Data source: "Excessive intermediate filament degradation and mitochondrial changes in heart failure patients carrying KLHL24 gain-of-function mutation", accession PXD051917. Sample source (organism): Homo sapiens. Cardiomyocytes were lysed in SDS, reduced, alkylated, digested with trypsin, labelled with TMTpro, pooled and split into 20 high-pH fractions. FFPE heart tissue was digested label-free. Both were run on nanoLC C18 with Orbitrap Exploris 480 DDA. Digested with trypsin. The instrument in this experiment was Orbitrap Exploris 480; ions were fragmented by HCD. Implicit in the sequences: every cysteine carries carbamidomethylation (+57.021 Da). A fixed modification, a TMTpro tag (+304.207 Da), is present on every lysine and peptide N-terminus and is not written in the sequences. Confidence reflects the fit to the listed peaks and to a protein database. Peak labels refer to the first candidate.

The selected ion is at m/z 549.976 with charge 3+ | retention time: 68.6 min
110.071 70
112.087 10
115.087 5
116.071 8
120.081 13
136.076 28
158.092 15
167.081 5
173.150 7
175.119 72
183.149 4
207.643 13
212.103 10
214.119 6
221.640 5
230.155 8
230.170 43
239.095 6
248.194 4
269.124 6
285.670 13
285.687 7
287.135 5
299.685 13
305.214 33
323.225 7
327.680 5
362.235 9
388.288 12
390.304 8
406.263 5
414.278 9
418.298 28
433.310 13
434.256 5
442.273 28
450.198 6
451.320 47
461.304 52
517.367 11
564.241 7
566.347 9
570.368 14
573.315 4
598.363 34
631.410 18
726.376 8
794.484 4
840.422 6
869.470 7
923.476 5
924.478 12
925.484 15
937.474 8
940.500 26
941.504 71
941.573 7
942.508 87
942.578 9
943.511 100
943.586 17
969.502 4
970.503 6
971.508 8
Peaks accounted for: {"110.071": "Imm-H", "299.685": "b3^2", "305.214": "tag ion", "362.235": "b1", "433.310": "a2", "451.320": "y1", "461.304": "b2", "566.347": "y2", "570.368": "a3", "598.363": "b3", "726.376": "y3", "840.422": "y4", "937.474": "y5"}
Suggested sequence: GVHIPNCDK
Match confidence: confident
Modified residues: only the fixed ones; Molecular formula: C59[13C]14H120N16[15N]4O20S; Matched intensity: 28%; Bonds covered: 8 of 8; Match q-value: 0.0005; Precursor neutral mass: 1646.906 Da